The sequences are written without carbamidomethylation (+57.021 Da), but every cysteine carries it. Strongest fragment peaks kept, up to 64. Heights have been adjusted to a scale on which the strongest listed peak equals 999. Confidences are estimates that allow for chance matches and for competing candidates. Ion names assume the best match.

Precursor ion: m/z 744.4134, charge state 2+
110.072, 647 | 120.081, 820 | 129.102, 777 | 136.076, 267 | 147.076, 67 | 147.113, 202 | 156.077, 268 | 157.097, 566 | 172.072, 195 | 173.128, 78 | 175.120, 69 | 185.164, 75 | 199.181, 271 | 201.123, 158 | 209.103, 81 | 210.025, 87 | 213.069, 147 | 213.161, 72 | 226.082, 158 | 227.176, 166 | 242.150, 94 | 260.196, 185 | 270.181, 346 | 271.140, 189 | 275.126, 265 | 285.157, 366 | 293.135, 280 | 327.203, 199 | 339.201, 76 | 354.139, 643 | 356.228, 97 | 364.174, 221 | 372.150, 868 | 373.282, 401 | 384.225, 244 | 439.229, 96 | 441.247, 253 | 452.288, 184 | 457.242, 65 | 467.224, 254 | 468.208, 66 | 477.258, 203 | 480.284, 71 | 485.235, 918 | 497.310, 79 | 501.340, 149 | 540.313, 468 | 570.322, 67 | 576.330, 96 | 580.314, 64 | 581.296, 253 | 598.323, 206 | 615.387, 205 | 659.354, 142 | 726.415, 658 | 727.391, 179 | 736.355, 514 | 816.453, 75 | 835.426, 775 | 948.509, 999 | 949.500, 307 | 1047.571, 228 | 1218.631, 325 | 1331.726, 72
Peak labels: 156.077 -> y1 +H; 293.135 -> y2 +H; 364.174 -> y3 +A; 477.258 -> y4 +L; 576.330 -> y5 +V; 736.355 -> y6 +C; 835.426 -> y7 +V; 948.509 -> y8 +L; 1047.571 -> y9 +V; 1218.631 -> y11 +GN; 1331.726 -> y12 +L; 157.097 -> b1 +[Carbamyl]-L; 270.181 -> b2 +L; 327.203 -> b3 +G; 441.247 -> b4 +N; 540.313 -> b5 +V; 275.126 -> y2-H2O; 129.102 -> a1; 172.072 -> internal GN; 185.164 -> internal VL-CO; 209.103 -> internal AH; 213.161 -> internal VL; 271.140 -> internal GNV; 285.157 -> internal LGN; 384.225 -> internal LGNV; 110.072 -> imm(H)
Shortlist:
1) [Carbamyl]-LLGNVLVCVLAHH	high, 99%
Elemental formula: C66H110N20O17S; Precursor error: +3.0 ppm; Share of listed intensity explained: 50%; Bonds covered: 12 of 12; Protein match: Hemoglobin subunit beta (HBB, P68871); Position in protein: 106-118; Observed mass: 1486.812 Da; Stretches of unproven order: none

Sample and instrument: Taxon: Homo sapiens. Conditions of this sample: material: lung tissue; clinical group: adjacent non-malignant lung tissue; method: nanoLC-MS/MS, Q Exactive Plus, data-dependent, label-free. Dissociation method: HCD.